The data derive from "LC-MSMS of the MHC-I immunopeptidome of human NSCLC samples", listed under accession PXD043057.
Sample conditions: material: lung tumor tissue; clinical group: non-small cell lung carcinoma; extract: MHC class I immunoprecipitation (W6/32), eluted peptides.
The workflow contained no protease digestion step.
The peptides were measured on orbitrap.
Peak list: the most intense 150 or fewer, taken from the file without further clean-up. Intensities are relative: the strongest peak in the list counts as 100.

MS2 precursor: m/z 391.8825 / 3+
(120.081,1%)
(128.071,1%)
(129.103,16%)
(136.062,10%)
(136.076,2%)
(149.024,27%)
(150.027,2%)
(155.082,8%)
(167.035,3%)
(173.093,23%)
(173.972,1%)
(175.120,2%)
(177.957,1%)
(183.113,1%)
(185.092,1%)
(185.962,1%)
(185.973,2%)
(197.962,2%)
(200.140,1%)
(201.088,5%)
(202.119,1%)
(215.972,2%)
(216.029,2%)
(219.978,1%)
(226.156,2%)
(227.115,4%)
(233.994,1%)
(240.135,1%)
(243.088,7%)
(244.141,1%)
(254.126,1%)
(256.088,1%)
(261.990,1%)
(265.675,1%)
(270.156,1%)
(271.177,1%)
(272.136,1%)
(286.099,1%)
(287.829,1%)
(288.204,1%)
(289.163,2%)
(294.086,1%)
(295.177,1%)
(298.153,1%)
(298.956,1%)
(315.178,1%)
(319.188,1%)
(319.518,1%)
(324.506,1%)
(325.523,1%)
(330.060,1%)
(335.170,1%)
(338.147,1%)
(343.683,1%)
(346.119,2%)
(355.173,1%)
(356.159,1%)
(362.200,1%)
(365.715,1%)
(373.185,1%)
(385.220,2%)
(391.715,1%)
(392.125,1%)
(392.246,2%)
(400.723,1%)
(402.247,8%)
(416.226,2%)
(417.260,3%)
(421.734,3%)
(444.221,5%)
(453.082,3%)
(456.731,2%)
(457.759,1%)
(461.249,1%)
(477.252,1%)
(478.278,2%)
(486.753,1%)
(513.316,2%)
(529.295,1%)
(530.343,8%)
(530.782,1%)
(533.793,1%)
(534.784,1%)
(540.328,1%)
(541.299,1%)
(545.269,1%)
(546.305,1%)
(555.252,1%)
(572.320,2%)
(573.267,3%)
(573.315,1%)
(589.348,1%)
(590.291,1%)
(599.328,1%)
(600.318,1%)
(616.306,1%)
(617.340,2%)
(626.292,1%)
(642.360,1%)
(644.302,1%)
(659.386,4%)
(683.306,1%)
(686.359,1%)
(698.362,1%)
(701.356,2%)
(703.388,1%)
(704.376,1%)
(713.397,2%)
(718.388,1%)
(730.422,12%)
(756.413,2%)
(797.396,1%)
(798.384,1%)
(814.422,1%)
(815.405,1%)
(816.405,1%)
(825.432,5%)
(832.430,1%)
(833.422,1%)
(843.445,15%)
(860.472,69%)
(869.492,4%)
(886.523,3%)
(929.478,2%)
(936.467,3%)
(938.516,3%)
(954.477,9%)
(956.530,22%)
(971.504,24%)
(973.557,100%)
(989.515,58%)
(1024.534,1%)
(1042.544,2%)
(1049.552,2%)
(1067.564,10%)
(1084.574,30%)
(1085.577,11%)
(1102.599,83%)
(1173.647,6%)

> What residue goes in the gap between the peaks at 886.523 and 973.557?
Taking the difference yields 87.034, in agreement with serine (S), residue mass 87.032.

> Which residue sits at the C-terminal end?
L/I = leucine or isoleucine.

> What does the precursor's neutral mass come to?
The neutral mass is 1172.626 Da, from (m/z − 1.00728) × 3.

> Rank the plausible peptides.
AESRAEKNRL
Match probability: 99%

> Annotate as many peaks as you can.
y_2	288.204
y_3	402.247
y_4	530.343
y_4 2+	265.675
y_5	659.386
y_6	730.422
y_6 2+	365.715
y_7	886.523
y_8	973.557
y_9	1102.599
b_2	201.088
b_4	444.221
b_6	644.302
b_9	1042.544
y_2-NH3	271.177
y_3-NH3	385.220
y_4-NH3	513.316
y_5-NH3	642.360
y_6-NH3	713.397
y_7-NH3	869.492
y_8-NH3	956.530
y_8-H2O 2+	478.278
b_6-H2O	626.292
b_9-H2O	1024.534
a_2	173.093
a_4	416.226
a_6	616.306
int(SR)	244.141
int(SRA)	315.178
int(ESR-H2O)	355.173
int(ESR)	373.185